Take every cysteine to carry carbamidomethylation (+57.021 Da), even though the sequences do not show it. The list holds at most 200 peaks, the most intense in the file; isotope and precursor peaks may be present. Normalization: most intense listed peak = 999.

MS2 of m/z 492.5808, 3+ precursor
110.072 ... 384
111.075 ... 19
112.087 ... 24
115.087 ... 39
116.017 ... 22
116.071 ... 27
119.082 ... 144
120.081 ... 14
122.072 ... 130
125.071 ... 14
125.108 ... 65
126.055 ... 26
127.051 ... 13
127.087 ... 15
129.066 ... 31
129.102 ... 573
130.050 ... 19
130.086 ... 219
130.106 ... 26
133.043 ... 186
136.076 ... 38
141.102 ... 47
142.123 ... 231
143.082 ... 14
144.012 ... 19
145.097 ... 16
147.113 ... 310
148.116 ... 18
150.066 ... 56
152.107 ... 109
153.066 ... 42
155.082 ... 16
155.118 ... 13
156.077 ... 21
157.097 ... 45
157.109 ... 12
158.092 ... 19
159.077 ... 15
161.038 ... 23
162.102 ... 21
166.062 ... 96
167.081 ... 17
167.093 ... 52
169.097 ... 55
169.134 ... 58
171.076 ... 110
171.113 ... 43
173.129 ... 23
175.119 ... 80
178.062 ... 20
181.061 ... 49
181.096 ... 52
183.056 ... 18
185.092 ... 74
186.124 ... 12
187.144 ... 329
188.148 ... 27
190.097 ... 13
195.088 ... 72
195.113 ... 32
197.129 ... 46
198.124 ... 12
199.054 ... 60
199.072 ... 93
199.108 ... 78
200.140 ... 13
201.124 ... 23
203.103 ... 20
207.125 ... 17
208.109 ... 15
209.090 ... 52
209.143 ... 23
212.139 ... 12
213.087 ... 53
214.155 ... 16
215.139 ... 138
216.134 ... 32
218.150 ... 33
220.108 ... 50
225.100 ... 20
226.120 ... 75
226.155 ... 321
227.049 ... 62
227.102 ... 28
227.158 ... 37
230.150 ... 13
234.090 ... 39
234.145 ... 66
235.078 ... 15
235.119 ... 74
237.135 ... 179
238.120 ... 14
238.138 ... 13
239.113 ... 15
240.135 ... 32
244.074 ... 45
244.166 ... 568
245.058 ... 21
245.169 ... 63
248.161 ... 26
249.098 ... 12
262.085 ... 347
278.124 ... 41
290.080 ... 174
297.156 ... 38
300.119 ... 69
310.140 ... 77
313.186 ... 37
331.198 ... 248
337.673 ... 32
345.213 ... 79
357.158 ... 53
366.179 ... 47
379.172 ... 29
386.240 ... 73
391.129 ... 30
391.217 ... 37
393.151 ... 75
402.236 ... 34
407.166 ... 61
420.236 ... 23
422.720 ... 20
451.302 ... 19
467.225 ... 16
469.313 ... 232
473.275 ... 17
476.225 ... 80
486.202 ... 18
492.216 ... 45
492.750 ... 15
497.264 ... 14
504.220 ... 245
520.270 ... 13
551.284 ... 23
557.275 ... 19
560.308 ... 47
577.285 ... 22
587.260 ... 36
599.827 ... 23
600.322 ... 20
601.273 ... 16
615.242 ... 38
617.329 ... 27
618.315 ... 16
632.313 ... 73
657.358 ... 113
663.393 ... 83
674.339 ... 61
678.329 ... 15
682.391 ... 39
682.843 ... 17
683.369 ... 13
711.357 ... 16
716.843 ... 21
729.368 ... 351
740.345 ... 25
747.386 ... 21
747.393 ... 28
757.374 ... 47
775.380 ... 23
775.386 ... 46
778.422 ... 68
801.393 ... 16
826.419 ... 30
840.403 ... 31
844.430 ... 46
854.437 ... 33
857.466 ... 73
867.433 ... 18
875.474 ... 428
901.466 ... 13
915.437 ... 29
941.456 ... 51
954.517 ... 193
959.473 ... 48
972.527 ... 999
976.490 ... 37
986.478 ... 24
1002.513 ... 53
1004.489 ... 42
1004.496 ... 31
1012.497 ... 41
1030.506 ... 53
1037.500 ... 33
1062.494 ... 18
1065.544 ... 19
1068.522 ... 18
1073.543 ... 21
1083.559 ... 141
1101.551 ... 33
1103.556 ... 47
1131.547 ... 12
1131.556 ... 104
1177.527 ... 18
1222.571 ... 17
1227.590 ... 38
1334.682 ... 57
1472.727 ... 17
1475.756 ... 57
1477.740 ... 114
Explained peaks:
147.113,y1
244.166,y2
469.313,y4
663.393,y6
778.422,y7
875.474,y8
972.527,y9
551.284,y10++
215.139,b2
129.102,y1-H2O
130.086,y1-NH3
226.155,y2-H2O
451.302,y4-H2O
857.466,y8-H2O
954.517,y9-H2O
1083.559,y10-H2O
197.129,b2-H2O
357.158,b3-H2O
486.202,b4-H2O
187.144,a2
310.140,int(PPD)
391.129,int(TCE)
407.166,int(PDGH)
420.236,int(GHPK)
504.220,int(PPDGH)
601.273,int(PPDGHP)
632.313,int(PDGHPK)
110.072,imm. H
133.043,imm. C(cam)
111.075,imm. H isotope
130.106,y1-H2O isotope
148.116,y1 isotope
188.148,a2 isotope
227.158,y2-H2O isotope
245.169,y2 isotope
Possible identities:
* LTCEPPDGHPKPK (confidence 99%)
Chemical formula: C64H102N18O20S
Theoretical neutral mass: 1474.7238 Da
Error: -2.2 ppm
Explained intensity: 45%
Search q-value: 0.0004
Neutral mass: 1474.721 Da
Order taken from the database: L1-T2, G8-H9, P10-K11

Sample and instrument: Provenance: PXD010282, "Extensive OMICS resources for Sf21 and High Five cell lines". The study's record names Spodoptera frugiperda and Trichoplusia ni. The sample: strain: Sf21; material: cells; extract: tryptic peptides, high pH reversed-phase prefractionated; method: MaxQuant Andromeda peak list, HCD FTMS. Digested with trypsin. Charge deconvolution was applied to those fragments whose charge was readable.